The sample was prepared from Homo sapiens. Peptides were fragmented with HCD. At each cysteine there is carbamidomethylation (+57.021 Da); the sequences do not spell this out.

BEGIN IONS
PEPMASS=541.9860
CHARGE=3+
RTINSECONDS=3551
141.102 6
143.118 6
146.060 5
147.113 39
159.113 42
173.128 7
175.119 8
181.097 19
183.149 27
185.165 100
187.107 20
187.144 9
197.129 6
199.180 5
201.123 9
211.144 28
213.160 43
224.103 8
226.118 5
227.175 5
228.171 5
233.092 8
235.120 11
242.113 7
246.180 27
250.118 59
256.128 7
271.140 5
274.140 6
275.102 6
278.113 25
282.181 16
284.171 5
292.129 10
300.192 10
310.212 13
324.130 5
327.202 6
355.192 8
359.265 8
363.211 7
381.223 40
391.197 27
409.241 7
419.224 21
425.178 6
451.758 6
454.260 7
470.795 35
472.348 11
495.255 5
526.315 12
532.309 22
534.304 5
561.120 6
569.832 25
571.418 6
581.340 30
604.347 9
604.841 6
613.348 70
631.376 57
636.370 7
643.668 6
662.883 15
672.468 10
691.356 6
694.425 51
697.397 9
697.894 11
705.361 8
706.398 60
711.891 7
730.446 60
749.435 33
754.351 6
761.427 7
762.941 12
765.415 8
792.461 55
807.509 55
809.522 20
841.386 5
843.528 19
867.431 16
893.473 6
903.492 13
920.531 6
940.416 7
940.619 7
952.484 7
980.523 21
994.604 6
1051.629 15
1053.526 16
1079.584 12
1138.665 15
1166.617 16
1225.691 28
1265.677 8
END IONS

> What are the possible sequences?
- VLSVSSGGQHTVLLVK 0.99

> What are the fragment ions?
y1: 147.113
a2: 185.165
b2: 213.160
y2-H2O: 228.171
y2: 246.180
internal SVS-H2O: 256.128
internal SVS: 274.140
b3-H2O: 282.181
b3: 300.192
y3: 359.265
y4: 472.348
y10++: 526.315
y11++: 569.832
y5: 571.418
y12-H2O++: 604.347
y12-NH3++: 604.841
y12++: 613.348
y13++: 662.883
y6: 672.468
y14-H2O++: 697.397
y14-H2O++ isotope: 697.894
y14++: 706.398
y15++: 762.941
y7: 809.522
b10: 952.484
y9: 994.604
y10: 1051.629
b11: 1053.526
y11: 1138.665
y12: 1225.691
b13: 1265.677